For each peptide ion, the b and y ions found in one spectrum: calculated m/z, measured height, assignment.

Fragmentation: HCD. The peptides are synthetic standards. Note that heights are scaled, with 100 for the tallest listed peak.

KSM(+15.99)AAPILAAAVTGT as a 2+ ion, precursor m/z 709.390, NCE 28
[120.066,1.3] y1, [177.087,1.7] y2,
[216.134,0.4] b2, [278.135,8.7] y3,
[358.194,0.4] b7++, [363.170,0.5] b3,
[377.203,3.5] y4, [414.736,13.3] b8++,
[434.207,1.5] b4, [448.240,1.5] y5,
[450.255,72.7] b9++, [485.773,100.0] b10++,
[505.244,9.8] b5, [519.277,0.7] y6,
[521.292,53.6] b11++, [570.826,8.0] b12++,
[590.314,0.5] y7, [602.297,0.3] b6,
[621.350,17.4] b13++, [649.860,0.8] b14++,
[703.398,0.3] y8, [715.381,5.2] b7,
[828.465,7.0] b8, [899.502,6.6] b9,
[913.535,0.8] y10, [970.539,6.7] b10,
[1041.576,15.2] b11, [1140.645,11.3] b12,
[1241.692,1.7] b13

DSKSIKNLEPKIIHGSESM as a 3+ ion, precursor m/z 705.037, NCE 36
[150.058,100.0] y1, [203.066,15.3] b2,
[237.090,94.0] y2, [331.161,19.3] b3,
[366.133,5.0] y3, [387.211,10.3] b7++,
[418.193,40.9] b4, [443.753,11.0] b8++,
[453.165,2.0] y4, [501.258,2.4] y9++,
[508.275,19.7] b9++, [510.186,6.0] y5,
[531.277,26.3] b5, [549.784,29.5] y10++,
[556.801,2.4] b10++, [620.848,4.4] b11++,
[647.245,58.3] y6, [659.372,15.3] b6,
[677.390,11.6] b12++, [727.869,3.4] y13++,
[733.932,2.9] b13++, [760.329,16.6] y7,
[773.415,10.8] b7, [791.917,10.0] y14++,
[802.462,9.2] b14++, [830.973,3.8] b15++,
[848.459,2.2] y15++, [873.413,15.1] y8,
[886.499,7.9] b8, [891.975,11.0] y16++,
[939.010,3.3] b17++, [956.022,3.7] y17++,
[982.526,3.9] b18++, [1001.508,7.8] y9,
[1015.542,23.6] b9, [1098.561,41.7] y10,
[1227.604,3.6] y11

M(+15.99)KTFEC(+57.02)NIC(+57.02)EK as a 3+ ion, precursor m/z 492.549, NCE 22
[147.113,17.5] y1, [275.139,9.0] y4++,
[276.155,5.3] y2, [327.152,21.0] b5++,
[407.167,22.6] b6++, [412.175,30.8] y6++,
[436.186,100.0] y3, [464.189,21.4] b7++,
[476.697,3.6] y7++, [520.731,12.0] b8++,
[524.254,11.4] b4, [549.270,54.2] y4,
[600.755,8.7] y9++, [653.296,29.8] b5,
[663.313,72.4] y5, [664.802,10.0] y10++,
[813.327,8.2] b6, [823.344,37.6] y6,
[927.370,18.6] b7, [952.386,3.9] y7

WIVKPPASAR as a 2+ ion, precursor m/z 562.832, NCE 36
[175.119,8.9] y1, [251.143,1.6] y5++,
[299.669,23.5] y6++, [300.171,31.6] b2,
[363.716,4.3] y7++, [399.239,1.9] b3,
[501.278,11.9] y5, [598.331,100.0] y6,
[726.426,24.4] y7, [825.494,42.7] y8,
[938.578,4.1] y9

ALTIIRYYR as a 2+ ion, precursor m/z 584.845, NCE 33
[175.119,100.0] y1, [185.128,27.9] b2,
[286.176,29.4] b3, [492.785,24.1] y7++,
[501.246,22.2] y3, [549.327,10.3] y8++,
[668.445,12.3] b6, [984.562,13.1] y7,
[994.572,28.7] b8

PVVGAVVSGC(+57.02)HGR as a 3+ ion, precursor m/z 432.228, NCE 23
[175.119,1.3] y1, [197.128,35.6] b2,
[232.140,2.7] y2, [265.119,1.5] y4++,
[293.629,3.1] y5++, [296.197,8.4] b3,
[337.145,11.7] y6++, [353.218,1.4] b4,
[369.199,3.7] y3, [386.680,9.6] y7++,
[424.255,9.3] b5, [436.214,7.7] y8++,
[471.732,6.2] y9++, [500.243,37.9] y10++,
[523.324,16.9] b6, [529.230,3.2] y4,
[532.271,1.4] b11++, [549.777,100.0] y11++,
[586.251,10.8] y5, [599.311,22.6] y12++,
[622.392,2.2] b7, [673.283,26.1] y6,
[772.352,11.3] y7, [871.420,1.8] y8,
[999.479,1.3] y10

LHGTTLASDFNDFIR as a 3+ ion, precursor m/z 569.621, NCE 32
[175.119,27.7] y1, [218.139,0.6] y3++,
[251.150,20.2] b2, [255.637,0.4] b5++,
[288.203,15.8] y2, [308.172,5.3] b3,
[312.179,3.1] b6++, [332.674,1.1] y5++,
[347.698,4.8] b7++, [391.214,5.1] b8++,
[406.208,6.0] y6++, [409.219,5.5] b4,
[435.271,44.1] y3, [448.727,2.7] b9++,
[463.722,0.8] y7++, [507.238,1.0] y8++,
[510.267,32.6] b5, [522.261,0.4] b10++,
[550.298,52.1] y4, [623.351,70.1] b6,
[636.796,1.1] b12++, [664.341,100.0] y5,
[694.388,36.2] b7, [781.420,4.8] b8,
[811.410,61.7] y6, [896.447,32.0] b9,
[926.437,31.7] y7, [1013.469,37.7] y8,
[1043.516,2.8] b10, [1084.506,9.6] y9,
[1272.585,1.4] b12, [1419.654,0.5] b13

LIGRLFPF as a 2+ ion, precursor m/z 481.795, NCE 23
[166.086,2.9] y1, [227.175,13.0] b2,
[263.139,81.5] y2, [350.729,3.2] b6++,
[399.255,9.1] b7++, [410.207,2.9] y3,
[425.253,2.4] y7++, [440.298,3.2] b4,
[553.382,6.8] b5, [679.393,1.9] y5,
[700.450,89.9] b6, [736.414,100.0] y6,
[849.498,19.3] y7

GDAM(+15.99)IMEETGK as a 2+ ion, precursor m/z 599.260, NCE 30
[147.113,5.0] y1, [173.056,8.1] b2,
[204.134,13.9] y2, [244.093,36.5] b3,
[305.182,25.2] y3, [391.128,33.0] b4,
[434.225,15.8] y4, [477.717,10.8] y8++,
[504.212,7.0] b5, [513.236,6.5] y9++,
[563.267,30.7] y5, [635.253,1.8] b6,
[694.308,100.0] y6, [807.392,83.9] y7,
[954.427,14.1] y8, [1025.464,3.9] y9

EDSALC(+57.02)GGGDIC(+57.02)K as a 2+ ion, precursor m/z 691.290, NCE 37
[147.113,10.7] y1, [245.077,23.3] b2,
[307.143,100.0] y2, [332.109,28.1] b3,
[403.146,14.6] b4, [420.228,33.2] y3,
[433.678,7.2] y8++, [490.220,1.2] y9++,
[516.230,3.2] b5, [535.254,8.7] y4,
[592.276,13.1] y5, [649.297,24.4] y6,
[706.319,86.3] y7, [866.349,93.0] y8,
[979.434,31.2] y9, [1050.471,9.2] y10,
[1137.503,6.5] y11

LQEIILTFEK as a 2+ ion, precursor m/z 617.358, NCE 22
[147.113,2.6] y1, [242.150,72.0] b2,
[276.155,1.7] y2, [371.193,25.3] b3,
[375.723,0.1] y6++, [423.224,5.3] y3,
[432.265,0.2] y7++, [484.277,13.6] b4,
[496.787,0.5] y8++, [524.271,13.8] y4,
[560.816,15.5] y9++, [597.361,7.4] b5,
[637.356,19.0] y5, [710.445,4.1] b6,
[750.440,27.8] y6, [811.492,1.3] b7,
[863.524,23.6] y7, [958.561,0.4] b8,
[992.566,100.0] y8, [1087.603,0.7] b9,
[1120.625,3.0] y9

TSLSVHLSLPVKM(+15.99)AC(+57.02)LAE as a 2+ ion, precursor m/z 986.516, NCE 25
[492.212,9.3] y4, [625.330,20.7] b6,
[710.285,4.8] y6, [738.414,32.2] b7,
[740.913,2.7] b14++, [742.884,12.8] y13++,
[820.929,13.9] b15++, [825.446,21.0] b8,
[835.934,7.5] y15++, [838.380,10.6] y7,
[877.471,54.9] b16++, [892.476,2.5] y16++,
[912.989,100.0] b17++, [938.531,61.0] b9,
[1034.501,50.0] y9, [1134.652,16.6] b11,
[1147.585,10.8] y10, [1234.617,24.9] y11,
[1262.747,3.8] b12, [1347.701,11.1] y12,
[1484.760,6.5] y13

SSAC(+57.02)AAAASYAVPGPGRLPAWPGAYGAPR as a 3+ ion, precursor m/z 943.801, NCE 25
[175.071,4.3] b2, [175.119,1.6] y1,
[406.139,5.5] b4, [477.176,7.6] b5,
[548.213,6.6] b6, [563.294,3.4] y5,
[619.250,9.2] b7, [690.288,5.2] b8,
[788.405,5.9] y8, [860.458,100.0] y17++,
[909.992,16.6] y18++, [945.510,23.9] y19++,
[1011.420,3.5] b11, [1027.042,16.7] y20++,
[1070.558,33.1] y21++, [1106.077,52.0] y22++,
[1110.488,3.2] b12, [1141.595,42.4] y23++,
[1142.574,77.4] y11, [1177.114,42.8] y24++,
[1212.632,21.7] y25++